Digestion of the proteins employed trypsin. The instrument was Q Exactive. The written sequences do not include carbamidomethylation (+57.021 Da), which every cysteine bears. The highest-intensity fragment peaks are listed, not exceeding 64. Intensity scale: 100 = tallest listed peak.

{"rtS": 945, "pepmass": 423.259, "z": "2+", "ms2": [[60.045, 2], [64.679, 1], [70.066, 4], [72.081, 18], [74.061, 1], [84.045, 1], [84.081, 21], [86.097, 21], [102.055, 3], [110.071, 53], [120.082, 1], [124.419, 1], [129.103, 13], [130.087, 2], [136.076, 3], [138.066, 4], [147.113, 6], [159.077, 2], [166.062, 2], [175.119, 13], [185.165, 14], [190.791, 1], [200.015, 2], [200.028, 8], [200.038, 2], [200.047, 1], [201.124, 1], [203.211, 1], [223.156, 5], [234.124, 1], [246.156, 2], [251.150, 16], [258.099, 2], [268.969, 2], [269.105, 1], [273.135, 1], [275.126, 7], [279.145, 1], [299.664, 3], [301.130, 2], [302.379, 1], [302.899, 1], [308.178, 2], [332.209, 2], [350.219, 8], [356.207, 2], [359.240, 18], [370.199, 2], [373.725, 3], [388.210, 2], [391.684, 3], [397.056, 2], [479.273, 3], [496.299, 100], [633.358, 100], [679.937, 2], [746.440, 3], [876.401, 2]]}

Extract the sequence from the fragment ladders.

For precursor m/z 423.259 and charge 2+: neutral mass 844.503 Da.

y ions read from the C-terminal end; the starting point is water plus a proton (19.018):
y1 175.119: +156.101 = R
y2 246.156: +71.037 = A
y3 359.240: +113.084 = L/I
y4 496.299: +137.059 = H
y5 633.358: +137.059 = H
y6 746.440: +113.082 = L/I
Remainder from the last y ion to MH+: 99.07 = V

The matched sequence, VLHHLAR, has a theoretical mass of 844.503 Da. The ladders do not distinguish L from I.

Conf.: confident
Peaks accounted for: 175.119 -> y1; 246.156 -> y2; 359.240 -> y3; 496.299 -> y4; 633.358 -> y5; 746.440 -> y6; 373.725 -> y6++; 350.219 -> b3; 479.273 -> y4-NH3; 332.209 -> b3-H2O; 185.165 -> a2; 223.156 -> int. LH-CO; 251.150 -> int. LH; 275.126 -> int. HH; 388.210 -> int. LHH; 72.081 -> imm. V; 86.097 -> imm. L/I; 110.071 -> imm. H